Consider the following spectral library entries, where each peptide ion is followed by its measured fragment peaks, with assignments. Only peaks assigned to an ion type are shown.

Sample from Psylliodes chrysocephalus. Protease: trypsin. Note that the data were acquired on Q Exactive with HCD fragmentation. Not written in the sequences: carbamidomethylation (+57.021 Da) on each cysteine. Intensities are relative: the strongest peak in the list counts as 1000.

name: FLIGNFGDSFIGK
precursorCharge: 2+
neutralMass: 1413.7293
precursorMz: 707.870
peaks:
  - {mz: 120.081, intensity: 714, annotation: "immonium F"}
  - {mz: 129.102, intensity: 340, annotation: "y(1)-H2O"}
  - {mz: 130.087, intensity: 96, annotation: "y(1)-NH3"}
  - {mz: 143.118, intensity: 81, annotation: "int(IG-CO)"}
  - {mz: 147.113, intensity: 193, annotation: "y(1)"}
  - {mz: 171.113, intensity: 121, annotation: "int(IG)"}
  - {mz: 186.124, intensity: 254, annotation: "y(2)-H2O"}
  - {mz: 187.108, intensity: 77, annotation: "y(2)-NH3"}
  - {mz: 199.180, intensity: 196, annotation: "int(LI-CO)"}
  - {mz: 204.134, intensity: 309, annotation: "y(2)"}
  - {mz: 227.176, intensity: 128, annotation: "int(LI)"}
  - {mz: 233.165, intensity: 1000, annotation: "a(2)"}
  - {mz: 261.160, intensity: 833, annotation: "b(2)"}
  - {mz: 285.157, intensity: 121, annotation: "int(IGN)"}
  - {mz: 317.219, intensity: 105, annotation: "y(3)"}
  - {mz: 551.323, intensity: 135, annotation: "y(5)"}
  - {mz: 723.365, intensity: 287, annotation: "y(7)"}
  - {mz: 870.438, intensity: 173, annotation: "y(8)"}
  - {mz: 984.479, intensity: 103, annotation: "y(9)"}
  - {mz: 1041.498, intensity: 477, annotation: "y(10)"}
  - {mz: 1154.580, intensity: 271, annotation: "y(11)"}
Confidence: 0.99

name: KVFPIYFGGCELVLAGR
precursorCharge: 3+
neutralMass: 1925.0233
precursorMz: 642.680
peaks:
  - {mz: 136.076, intensity: 476, annotation: "immonium Y"}
  - {mz: 175.119, intensity: 191, annotation: "y(1)"}
  - {mz: 211.144, intensity: 170, annotation: "b(2)-NH3"}
  - {mz: 232.140, intensity: 192, annotation: "y(2)"}
  - {mz: 284.197, intensity: 238, annotation: "int(VLA)"}
  - {mz: 303.177, intensity: 536, annotation: "y(3)"}
  - {mz: 375.242, intensity: 207, annotation: "b(3)"}
  - {mz: 416.261, intensity: 990, annotation: "y(4)"}
  - {mz: 515.330, intensity: 1000, annotation: "y(5)"}
  - {mz: 585.378, intensity: 227, annotation: "b(5)"}
  - {mz: 628.414, intensity: 535, annotation: "y(6)"}
  - {mz: 748.437, intensity: 346, annotation: "b(6)"}
  - {mz: 757.460, intensity: 369, annotation: "y(7)"}
  - {mz: 1031.531, intensity: 281, annotation: "y(10)"}
  - {mz: 1298.629, intensity: 184, annotation: "b(11)"}
Confidence: 0.99

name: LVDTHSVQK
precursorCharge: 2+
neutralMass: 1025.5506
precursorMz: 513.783
peaks:
  - {mz: 72.082, intensity: 139, annotation: "immonium V"}
  - {mz: 84.081, intensity: 134, annotation: "immonium K-NH3"}
  - {mz: 86.097, intensity: 610, annotation: "immonium L/I"}
  - {mz: 110.071, intensity: 36, annotation: "immonium H"}
  - {mz: 129.102, intensity: 311, annotation: "y(1)-H2O"}
  - {mz: 130.086, intensity: 113, annotation: "y(1)-NH3"}
  - {mz: 147.113, intensity: 261, annotation: "y(1)"}
  - {mz: 185.165, intensity: 1000, annotation: "a(2)"}
  - {mz: 213.160, intensity: 275, annotation: "b(2)"}
  - {mz: 258.143, intensity: 40, annotation: "y(2)-NH3"}
  - {mz: 328.186, intensity: 55, annotation: "b(3)"}
  - {mz: 350.190, intensity: 104, annotation: "y(6)++"}
  - {mz: 374.240, intensity: 48, annotation: "y(3)"}
  - {mz: 407.704, intensity: 181, annotation: "y(7)++"}
  - {mz: 441.169, intensity: 40, annotation: "int(DTHS)"}
  - {mz: 457.240, intensity: 329, annotation: "y(8)++"}
  - {mz: 461.272, intensity: 113, annotation: "y(4)"}
  - {mz: 566.292, intensity: 39, annotation: "b(5)"}
  - {mz: 598.331, intensity: 97, annotation: "y(5)"}
  - {mz: 699.379, intensity: 47, annotation: "y(6)"}
  - {mz: 796.396, intensity: 43, annotation: "y(7)-H2O"}
  - {mz: 814.406, intensity: 510, annotation: "y(7)"}
  - {mz: 880.445, intensity: 39, annotation: "b(8)"}
  - {mz: 913.477, intensity: 59, annotation: "y(8)"}
Confidence: 0.99